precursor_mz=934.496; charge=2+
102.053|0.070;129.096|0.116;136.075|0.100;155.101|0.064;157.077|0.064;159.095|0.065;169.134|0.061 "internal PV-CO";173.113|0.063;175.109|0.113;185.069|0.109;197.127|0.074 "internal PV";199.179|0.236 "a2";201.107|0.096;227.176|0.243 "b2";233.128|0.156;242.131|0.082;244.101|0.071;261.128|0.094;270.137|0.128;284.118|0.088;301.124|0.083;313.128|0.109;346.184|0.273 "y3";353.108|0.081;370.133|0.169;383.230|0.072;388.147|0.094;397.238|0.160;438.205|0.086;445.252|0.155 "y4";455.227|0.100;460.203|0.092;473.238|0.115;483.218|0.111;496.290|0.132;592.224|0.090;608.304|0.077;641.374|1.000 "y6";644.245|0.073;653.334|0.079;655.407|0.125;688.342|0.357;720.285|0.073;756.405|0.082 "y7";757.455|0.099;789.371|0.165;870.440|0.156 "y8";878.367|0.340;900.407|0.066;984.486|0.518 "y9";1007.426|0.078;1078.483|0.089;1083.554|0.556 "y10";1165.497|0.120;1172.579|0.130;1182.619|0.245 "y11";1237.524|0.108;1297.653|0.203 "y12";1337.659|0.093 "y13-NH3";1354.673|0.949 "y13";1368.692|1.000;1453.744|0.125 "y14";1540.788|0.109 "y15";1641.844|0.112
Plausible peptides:
1. LITSVGDVVNNDPVVGNR (prob. 99%)
Modifications: none; Share of listed intensity explained: 46%; Bonds covered: 13 of 17; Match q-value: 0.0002

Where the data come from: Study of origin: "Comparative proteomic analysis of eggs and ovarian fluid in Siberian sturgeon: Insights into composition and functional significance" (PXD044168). The biological material was derived from Acipenser baerii. Digestion was done with trypsin. Mass spectrometer: Orbitrap Exploris 480.